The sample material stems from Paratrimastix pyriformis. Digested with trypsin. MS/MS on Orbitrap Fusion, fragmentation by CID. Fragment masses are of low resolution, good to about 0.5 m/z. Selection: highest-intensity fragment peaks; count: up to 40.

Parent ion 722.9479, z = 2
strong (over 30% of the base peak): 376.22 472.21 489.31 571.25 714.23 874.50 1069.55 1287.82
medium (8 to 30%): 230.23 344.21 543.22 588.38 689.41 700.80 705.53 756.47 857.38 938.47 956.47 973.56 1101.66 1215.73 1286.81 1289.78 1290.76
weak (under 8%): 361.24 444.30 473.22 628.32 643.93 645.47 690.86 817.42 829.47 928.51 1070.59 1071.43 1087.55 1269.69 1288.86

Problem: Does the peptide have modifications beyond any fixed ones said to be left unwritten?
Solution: Yes. Present: a TMT 6/10/11-plex tag on the N-terminus and a TMT 6/10/11-plex tag on K9.

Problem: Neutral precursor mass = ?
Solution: 1443.881 Da = 2 × (m/z − 1.00728).

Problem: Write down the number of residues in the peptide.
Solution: Its length is 9 residues.

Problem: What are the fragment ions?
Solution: y1 (376.22); y2 (489.31); y3 (588.38); y4 (689.41); y5 (817.42); y6 (874.50); y7 (973.56); y8 (1101.66); b1 (344.21); b2 (472.21); b3 (571.25); b4 (628.32); b5 (756.47); b6 (857.38); b7 (956.47); b8 (1069.55); b7-H2O (938.47); a2 (444.30); a3 (543.22); a6 (829.47); a7 (928.51); p-H2O^2+ (714.23); b2 isotope (473.22); b8 isotope (1070.59)

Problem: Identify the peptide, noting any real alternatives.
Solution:
1) (+229.16)-NQVGQTVIK(+229.16): 99%

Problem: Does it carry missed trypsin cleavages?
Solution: No site was missed.